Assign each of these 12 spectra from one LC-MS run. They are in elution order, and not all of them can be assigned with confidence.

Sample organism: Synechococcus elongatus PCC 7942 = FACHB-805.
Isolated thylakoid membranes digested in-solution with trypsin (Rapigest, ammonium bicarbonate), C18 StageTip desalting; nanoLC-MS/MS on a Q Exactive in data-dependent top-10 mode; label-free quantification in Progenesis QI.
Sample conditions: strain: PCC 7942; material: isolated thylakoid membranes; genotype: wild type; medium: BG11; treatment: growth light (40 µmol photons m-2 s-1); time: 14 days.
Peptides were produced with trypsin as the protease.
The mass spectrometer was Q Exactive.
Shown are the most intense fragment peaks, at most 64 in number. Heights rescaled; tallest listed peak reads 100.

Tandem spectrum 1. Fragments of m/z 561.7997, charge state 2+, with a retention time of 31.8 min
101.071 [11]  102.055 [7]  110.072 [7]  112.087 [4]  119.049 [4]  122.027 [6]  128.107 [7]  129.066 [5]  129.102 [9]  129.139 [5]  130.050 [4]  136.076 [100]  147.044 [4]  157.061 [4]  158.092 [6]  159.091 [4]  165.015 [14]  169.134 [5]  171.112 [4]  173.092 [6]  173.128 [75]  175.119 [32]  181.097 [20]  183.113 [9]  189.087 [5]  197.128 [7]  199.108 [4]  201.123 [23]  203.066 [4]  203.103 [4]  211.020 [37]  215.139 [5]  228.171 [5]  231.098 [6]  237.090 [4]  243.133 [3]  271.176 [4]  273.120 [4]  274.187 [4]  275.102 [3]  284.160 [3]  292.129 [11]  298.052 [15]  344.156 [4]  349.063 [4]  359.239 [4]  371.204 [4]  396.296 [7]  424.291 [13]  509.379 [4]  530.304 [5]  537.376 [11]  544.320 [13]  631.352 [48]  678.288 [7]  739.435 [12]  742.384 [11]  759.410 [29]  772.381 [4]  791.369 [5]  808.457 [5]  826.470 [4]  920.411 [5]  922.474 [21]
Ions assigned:
175.119,y1 +R
359.239,y3 +AI
544.320,y5 +GQ
631.352,y6 +S
759.410,y7 +Q
922.474,y8 +Y
201.123,b2 +SL
158.092,y1-NH3
271.176,y2-NH3
742.384,y7-NH3
371.204,y7-H2O++
183.113,b2-H2O
173.128,a2
273.120,int(QSG)
292.129,int(YQ)
344.156,int(SGQA)
101.071,imm(Q)
112.087,imm(R-NH3)
136.076,imm(Y)
Proposed sequence: SLYQSGQAIR
ID confidence: highly likely, 95%

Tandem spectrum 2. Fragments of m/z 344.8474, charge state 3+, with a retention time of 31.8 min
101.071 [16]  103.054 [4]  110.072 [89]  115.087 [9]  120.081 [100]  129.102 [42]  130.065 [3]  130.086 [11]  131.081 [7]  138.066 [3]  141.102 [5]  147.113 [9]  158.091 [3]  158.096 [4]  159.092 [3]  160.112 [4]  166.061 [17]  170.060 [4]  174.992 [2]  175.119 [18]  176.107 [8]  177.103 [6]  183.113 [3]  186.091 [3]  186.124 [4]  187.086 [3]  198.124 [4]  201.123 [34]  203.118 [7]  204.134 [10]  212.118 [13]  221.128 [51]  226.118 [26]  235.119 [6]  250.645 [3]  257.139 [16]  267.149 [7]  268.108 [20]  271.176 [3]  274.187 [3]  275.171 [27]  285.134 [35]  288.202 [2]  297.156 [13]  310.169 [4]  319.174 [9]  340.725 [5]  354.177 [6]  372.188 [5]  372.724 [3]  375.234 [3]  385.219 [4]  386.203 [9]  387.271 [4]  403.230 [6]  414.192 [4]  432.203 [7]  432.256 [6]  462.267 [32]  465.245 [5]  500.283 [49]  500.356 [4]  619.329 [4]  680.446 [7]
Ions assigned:
147.113,y1 +K
204.134,y2 +G
275.171,y3 +A
403.230,y4 +Q
500.283,y5 +P
250.645,y5++
319.174,y6++ +H
129.102,y1-H2O
130.086,y1-NH3
186.124,y2-H2O
385.219,y4-H2O
386.203,y4-NH3
221.128,a2
198.124,int(PQ-CO)
226.118,int(PQ)
235.119,int(HP)
257.139,int(FH-CO)
285.134,int(FH)
297.156,int(PQA)
354.177,int(PQAG)
432.203,int(FFH)
101.071,imm(Q)
110.072,imm(H)
120.081,imm(F)
Proposed sequence: TFFHPQAGK
ID confidence: almost certain, 98%

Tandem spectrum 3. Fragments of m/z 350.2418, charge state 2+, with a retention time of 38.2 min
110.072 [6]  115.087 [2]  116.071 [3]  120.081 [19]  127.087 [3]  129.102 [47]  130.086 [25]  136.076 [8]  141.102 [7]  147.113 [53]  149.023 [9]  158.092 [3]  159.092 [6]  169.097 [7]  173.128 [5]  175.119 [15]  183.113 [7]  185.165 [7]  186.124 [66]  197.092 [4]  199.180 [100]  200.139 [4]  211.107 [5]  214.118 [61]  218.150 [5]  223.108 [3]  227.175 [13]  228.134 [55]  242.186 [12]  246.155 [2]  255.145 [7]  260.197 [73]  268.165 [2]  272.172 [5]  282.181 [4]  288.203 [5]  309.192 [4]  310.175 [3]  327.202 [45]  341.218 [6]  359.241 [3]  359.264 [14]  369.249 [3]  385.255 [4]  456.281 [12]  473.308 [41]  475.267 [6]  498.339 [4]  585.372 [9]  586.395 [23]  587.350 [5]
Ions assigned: no assignments
Proposed sequence: unknown

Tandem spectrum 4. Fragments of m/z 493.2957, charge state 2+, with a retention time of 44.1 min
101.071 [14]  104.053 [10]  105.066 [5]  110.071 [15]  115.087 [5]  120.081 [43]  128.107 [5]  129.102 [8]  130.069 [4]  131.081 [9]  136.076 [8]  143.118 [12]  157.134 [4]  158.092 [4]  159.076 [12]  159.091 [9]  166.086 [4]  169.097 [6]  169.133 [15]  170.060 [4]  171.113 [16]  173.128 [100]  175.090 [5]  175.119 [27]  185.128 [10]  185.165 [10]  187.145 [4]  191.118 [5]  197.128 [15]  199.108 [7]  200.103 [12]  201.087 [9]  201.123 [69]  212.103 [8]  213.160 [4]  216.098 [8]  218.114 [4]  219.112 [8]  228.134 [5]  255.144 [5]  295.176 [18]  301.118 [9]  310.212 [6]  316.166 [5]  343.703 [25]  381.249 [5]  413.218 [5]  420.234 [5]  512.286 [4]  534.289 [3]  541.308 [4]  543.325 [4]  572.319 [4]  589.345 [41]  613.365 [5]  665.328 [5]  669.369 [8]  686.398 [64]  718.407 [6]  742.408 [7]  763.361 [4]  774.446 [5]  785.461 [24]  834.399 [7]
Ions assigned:
175.119,y1 +R
589.345,y5
295.176,y5++
686.398,y6 +P
343.703,y6++
785.461,y7 +V
201.123,b2 +TV
158.092,y1-NH3
572.319,y5-NH3
669.369,y6-NH3
173.128,a2
169.097,int(PA)
169.133,int(VP-CO)
191.118,int(AF-CO)
197.128,int(VP)
219.112,int(AF)
316.166,int(PAF)
413.218,int(PPAF)
512.286,int(PPAFV)
120.081,imm(F)
Proposed sequence: TVVPPAFVR
ID confidence: more likely than not, 70%

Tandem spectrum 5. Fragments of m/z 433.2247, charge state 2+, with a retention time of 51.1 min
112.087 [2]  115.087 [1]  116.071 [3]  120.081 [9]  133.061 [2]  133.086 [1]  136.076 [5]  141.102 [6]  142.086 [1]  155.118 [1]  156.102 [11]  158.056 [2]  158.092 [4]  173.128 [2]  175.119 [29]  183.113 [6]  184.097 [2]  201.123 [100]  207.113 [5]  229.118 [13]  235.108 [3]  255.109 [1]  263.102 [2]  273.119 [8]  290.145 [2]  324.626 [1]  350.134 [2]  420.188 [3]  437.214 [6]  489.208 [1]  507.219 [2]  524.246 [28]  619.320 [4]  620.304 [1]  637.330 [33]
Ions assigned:
175.119,y1 +R
290.145,y2 +D
437.214,y3 +F
524.246,y4 +S
637.330,y5 +L
229.118,b2 +DI
158.092,y1-NH3
273.119,y2-NH3
420.188,y3-NH3
507.219,y4-NH3
619.320,y5-H2O
620.304,y5-NH3
201.123,a2
207.113,int(SF-CO)
235.108,int(SF)
263.102,int(FD)
350.134,int(SFD)
112.087,imm(R-NH3)
120.081,imm(F)
Proposed sequence: DILSFDR
ID confidence: highly likely, 95%

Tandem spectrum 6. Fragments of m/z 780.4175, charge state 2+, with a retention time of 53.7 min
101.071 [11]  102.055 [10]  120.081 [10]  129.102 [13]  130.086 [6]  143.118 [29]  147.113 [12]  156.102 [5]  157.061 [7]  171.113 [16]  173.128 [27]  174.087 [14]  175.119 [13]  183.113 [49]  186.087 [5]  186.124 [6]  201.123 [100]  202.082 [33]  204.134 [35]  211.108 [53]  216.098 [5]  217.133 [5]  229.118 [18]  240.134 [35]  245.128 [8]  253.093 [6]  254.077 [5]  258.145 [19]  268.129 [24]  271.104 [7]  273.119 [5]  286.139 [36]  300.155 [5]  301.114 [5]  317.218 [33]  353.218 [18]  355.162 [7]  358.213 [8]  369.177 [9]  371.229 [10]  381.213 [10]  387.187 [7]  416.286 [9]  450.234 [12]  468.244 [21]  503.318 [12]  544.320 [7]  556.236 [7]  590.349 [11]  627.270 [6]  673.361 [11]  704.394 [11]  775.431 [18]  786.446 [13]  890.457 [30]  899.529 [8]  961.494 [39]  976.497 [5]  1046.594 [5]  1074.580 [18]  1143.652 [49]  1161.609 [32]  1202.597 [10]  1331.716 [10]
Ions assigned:
175.119,y1 +R
544.320,y4 +QLQ
673.361,y5 +E
786.446,y6 +I
899.529,y7 +L
1046.594,y8 +F
1143.652,y9 +P
202.082,b2 +NS
271.104,b3-H2O
174.087,a2
101.071,imm(Q)
102.055,imm(E)
120.081,imm(F)
Proposed sequence: NSSQPFLIEQLQR
ID confidence: highly likely, 90%

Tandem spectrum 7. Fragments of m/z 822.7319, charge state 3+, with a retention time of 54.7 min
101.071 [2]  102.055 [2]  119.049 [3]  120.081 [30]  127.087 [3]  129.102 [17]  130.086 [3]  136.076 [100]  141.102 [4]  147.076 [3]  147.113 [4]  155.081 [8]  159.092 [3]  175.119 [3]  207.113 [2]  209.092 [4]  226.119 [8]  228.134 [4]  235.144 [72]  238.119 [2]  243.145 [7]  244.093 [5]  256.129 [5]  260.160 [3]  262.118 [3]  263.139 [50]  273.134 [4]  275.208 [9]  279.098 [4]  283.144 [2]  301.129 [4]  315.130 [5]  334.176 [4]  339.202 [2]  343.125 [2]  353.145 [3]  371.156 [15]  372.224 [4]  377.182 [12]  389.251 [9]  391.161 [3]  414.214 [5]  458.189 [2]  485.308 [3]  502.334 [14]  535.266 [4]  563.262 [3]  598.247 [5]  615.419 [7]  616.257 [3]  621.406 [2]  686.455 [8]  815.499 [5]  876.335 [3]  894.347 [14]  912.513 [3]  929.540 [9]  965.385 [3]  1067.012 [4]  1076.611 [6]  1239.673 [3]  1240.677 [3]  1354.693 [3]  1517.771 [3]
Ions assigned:
147.113,y1 +K
275.208,y2 +K
389.251,y3 +N
502.334,y4 +L
615.419,y5 +I
686.455,y6 +A
815.499,y7 +E
929.540,y8 +N
1076.611,y9 +F
1239.673,y10 +Y
1354.693,y11 +D
1517.771,y12 +Y
1067.012,y19++
263.139,b2 +VY
334.176,b3 +A
129.102,y1-H2O
130.086,y1-NH3
372.224,y3-NH3
485.308,y4-NH3
912.513,y8-NH3
235.144,a2
127.087,int(PG-CO)
155.081,int(PG)
226.119,int(APG)
228.134,int(LN)
238.119,int(PGT-H2O)
243.145,int(NK)
244.093,int(NE)
256.129,int(PGT)
262.118,int(FN)
279.098,int(YD)
315.130,int(NEA)
371.156,int(PGTD)
391.161,int(FNE)
458.189,int(PGTDS)
102.055,imm(E)
120.081,imm(F)
136.076,imm(Y)
1240.677,y10 iso1
Proposed sequence: VYAPGTDSGTYDYFNEAILNKK
ID confidence: almost certain, 99%

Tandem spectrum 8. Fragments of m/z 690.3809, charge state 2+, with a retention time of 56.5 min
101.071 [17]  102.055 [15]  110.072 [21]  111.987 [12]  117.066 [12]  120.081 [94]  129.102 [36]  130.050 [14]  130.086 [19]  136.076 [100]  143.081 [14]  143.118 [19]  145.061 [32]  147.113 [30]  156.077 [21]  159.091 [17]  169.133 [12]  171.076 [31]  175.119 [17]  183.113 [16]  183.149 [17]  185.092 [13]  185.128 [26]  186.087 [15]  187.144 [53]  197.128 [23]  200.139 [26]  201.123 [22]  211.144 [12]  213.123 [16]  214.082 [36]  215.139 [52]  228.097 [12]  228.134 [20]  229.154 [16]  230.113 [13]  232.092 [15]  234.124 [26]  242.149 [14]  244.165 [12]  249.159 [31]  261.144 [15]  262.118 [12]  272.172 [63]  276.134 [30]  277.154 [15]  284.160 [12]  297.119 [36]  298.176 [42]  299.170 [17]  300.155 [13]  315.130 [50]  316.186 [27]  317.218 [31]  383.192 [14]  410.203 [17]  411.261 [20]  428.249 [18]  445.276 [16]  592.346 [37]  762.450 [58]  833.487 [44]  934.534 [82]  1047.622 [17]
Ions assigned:
147.113,y1 +K
317.218,y3 +GL
445.276,y4 +Q
592.346,y5 +F
762.450,y7 +GL
833.487,y8 +A
934.534,y9 +T
1047.622,y10 +L
145.061,b2 +SG
232.092,b3 +S
129.102,y1-H2O
130.086,y1-NH3
428.249,y4-NH3
214.082,b3-H2O
315.130,b4-H2O
117.066,a2
230.113,int(TAG)
242.149,int(AGL)
298.176,int(TLT-H2O)
299.170,int(QGL)
316.186,int(TLT)
101.071,imm(Q)
120.081,imm(F)
Proposed sequence: SGSTLTAGLFQGLK
ID confidence: almost certain, 99%

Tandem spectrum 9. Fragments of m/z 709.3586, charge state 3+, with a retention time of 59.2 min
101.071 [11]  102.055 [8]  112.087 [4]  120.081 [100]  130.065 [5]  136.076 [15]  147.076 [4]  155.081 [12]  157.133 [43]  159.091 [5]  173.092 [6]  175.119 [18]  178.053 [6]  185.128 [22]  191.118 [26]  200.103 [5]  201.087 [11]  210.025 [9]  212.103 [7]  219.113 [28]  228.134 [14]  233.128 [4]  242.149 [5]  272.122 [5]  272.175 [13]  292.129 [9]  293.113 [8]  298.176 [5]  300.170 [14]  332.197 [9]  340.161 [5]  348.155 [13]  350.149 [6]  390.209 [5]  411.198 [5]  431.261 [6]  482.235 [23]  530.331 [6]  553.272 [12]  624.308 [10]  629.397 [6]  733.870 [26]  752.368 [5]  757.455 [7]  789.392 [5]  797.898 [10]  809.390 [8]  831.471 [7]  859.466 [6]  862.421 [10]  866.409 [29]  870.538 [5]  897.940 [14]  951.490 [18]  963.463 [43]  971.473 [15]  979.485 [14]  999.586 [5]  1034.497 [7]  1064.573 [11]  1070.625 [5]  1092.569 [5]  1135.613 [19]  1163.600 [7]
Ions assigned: no assignments
Proposed sequence: unassigned

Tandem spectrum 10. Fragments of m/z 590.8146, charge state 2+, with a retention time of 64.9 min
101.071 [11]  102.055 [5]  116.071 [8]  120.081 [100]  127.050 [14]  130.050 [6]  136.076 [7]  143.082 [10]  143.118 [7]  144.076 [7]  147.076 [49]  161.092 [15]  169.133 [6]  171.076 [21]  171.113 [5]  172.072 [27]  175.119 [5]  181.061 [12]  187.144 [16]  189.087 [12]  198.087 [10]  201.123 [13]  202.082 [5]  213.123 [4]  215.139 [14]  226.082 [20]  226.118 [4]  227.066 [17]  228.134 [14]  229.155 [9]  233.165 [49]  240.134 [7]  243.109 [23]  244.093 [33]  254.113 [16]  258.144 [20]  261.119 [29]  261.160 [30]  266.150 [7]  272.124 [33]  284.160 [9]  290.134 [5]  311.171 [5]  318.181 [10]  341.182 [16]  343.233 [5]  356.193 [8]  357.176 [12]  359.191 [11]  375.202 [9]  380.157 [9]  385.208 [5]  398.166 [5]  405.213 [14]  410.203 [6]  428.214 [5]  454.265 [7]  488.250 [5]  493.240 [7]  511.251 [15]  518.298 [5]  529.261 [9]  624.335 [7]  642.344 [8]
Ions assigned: no assignments
Proposed sequence: unknown

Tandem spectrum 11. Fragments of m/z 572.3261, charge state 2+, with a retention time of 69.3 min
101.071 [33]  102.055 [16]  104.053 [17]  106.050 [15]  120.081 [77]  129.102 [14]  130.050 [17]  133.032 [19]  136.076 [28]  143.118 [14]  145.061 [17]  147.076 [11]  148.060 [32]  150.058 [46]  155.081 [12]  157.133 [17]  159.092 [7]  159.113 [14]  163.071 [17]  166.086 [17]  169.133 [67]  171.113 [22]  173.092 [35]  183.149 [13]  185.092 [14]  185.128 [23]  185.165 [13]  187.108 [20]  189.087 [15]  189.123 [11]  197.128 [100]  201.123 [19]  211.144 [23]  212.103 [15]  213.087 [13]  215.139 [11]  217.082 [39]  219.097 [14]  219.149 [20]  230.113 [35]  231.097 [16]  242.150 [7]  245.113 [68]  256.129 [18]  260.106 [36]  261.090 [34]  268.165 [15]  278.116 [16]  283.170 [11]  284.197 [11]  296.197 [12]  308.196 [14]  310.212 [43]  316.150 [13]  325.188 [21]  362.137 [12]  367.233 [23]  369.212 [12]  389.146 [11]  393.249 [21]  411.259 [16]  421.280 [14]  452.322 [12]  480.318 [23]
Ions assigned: no assignments
Proposed sequence: no confident match

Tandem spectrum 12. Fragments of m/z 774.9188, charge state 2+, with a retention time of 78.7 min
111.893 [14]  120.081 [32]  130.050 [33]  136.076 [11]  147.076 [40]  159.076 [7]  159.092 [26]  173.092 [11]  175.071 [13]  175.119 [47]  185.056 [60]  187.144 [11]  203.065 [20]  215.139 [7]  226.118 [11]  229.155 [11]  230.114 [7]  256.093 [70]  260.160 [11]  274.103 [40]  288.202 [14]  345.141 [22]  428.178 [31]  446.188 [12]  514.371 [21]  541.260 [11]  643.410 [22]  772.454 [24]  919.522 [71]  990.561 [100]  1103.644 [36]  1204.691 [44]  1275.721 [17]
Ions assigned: no assignments
Proposed sequence: no reliable match